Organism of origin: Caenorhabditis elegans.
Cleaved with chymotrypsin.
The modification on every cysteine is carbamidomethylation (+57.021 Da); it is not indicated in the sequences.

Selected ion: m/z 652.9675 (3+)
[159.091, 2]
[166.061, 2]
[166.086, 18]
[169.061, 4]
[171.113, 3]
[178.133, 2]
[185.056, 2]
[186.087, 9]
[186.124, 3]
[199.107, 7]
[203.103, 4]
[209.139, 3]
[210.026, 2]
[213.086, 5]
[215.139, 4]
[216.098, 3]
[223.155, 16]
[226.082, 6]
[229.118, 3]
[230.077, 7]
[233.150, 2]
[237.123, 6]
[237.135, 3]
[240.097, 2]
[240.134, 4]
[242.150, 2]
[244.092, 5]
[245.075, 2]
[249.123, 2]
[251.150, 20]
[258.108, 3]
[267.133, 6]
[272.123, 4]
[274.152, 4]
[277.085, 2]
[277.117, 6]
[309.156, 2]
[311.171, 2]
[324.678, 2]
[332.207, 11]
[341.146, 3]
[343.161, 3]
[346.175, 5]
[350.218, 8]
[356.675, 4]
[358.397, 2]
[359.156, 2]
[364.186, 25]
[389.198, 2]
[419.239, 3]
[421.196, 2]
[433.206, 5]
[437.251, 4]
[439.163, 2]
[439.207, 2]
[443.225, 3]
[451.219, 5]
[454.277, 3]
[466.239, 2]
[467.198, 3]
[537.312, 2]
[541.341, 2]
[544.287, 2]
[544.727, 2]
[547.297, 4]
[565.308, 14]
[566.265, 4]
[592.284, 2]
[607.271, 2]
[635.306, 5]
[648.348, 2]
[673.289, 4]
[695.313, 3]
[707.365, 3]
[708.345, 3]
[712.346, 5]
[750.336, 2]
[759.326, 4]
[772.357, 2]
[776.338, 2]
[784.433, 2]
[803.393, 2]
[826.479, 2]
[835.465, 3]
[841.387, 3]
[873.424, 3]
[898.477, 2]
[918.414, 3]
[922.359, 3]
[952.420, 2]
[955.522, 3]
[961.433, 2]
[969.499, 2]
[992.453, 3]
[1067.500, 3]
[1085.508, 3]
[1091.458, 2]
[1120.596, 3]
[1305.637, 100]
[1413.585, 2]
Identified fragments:
mz,ion
166.086,y(1)
223.155,a(2)
237.123,y(2)
242.150,VAA internal
251.150,b(2)
274.152,b(5)-18(2+)
332.207,b(3)-18
350.218,b(3)
356.675,b(6)(2+)
419.239,b(4)-18
421.196,b(7)(2+)
437.251,b(4)
467.198,SNQH internal
537.312,a(5)
544.287,y(5)
547.297,b(5)-18
565.308,b(5)
648.348,b(6)-64
695.313,b(6)-17
712.346,b(6)
841.387,b(7)
873.424,y(8)
Candidate sequences:
  HIVSQM(ox)ENESNQHVAAF 0.99
Modified residues: oxidation on M6
Monoisotopic mass: 1955.8796 Da
Error: +0.6 ppm
Explained intensity: 28%
Cleavages seen: 10 of 16
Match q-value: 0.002
Precursor neutral mass: 1955.881 Da
Termini: one end was not made by the enzyme